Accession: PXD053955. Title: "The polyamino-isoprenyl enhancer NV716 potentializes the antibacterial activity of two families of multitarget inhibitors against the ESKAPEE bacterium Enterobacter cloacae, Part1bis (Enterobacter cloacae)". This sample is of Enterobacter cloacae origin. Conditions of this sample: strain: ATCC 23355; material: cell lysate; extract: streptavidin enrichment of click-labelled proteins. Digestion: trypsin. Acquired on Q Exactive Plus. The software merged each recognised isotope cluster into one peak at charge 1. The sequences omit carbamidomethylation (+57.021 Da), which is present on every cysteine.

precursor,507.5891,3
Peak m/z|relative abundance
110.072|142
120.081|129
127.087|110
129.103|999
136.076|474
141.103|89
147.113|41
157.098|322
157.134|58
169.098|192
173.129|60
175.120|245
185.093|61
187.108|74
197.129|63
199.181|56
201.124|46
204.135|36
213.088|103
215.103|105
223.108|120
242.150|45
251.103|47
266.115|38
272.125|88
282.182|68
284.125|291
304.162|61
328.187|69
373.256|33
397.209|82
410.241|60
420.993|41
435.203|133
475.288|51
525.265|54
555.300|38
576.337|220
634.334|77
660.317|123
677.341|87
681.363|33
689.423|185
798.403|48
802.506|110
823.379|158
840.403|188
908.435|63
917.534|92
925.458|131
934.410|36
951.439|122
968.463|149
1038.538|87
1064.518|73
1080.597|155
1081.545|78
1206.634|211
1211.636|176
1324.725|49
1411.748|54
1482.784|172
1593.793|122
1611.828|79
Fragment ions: y1 at 175.120 | y2 at 304.162 | y3 at 435.203 | y5 at 677.341 | y6 at 840.403 | y7 at 968.463 | y8 at 1081.545 | b2 at 157.098 | b3 at 272.125 | b7 at 681.363 | y5-NH3 at 660.317 | y6-NH3 at 823.379 | y7-NH3 at 951.439 | y8-NH3 at 1064.518 | a2 at 129.103 | int(PA-CO) at 141.103 | int(PA) at 169.098 | int(DP-CO) at 185.093 | int(VD-CO) at 187.108 | int(DP) at 213.088 | int(VD) at 215.103 | int(LQ) at 242.150 | int(PAL) at 282.182 | int(DPA) at 284.125 | int(DPAL) at 397.209 | int(PALQ) at 410.241 | Imm-Y at 136.076
Top hit: GVDPALQYK(carb)AMER
Confidence: 90%
Elemental formula: C65H105N19O21S | Monoisotopic mass: 1519.7453 Da | Explained intensity: 58% | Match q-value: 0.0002 | Residues the ladder does not order: G1-V2, P4-A5, K9-A10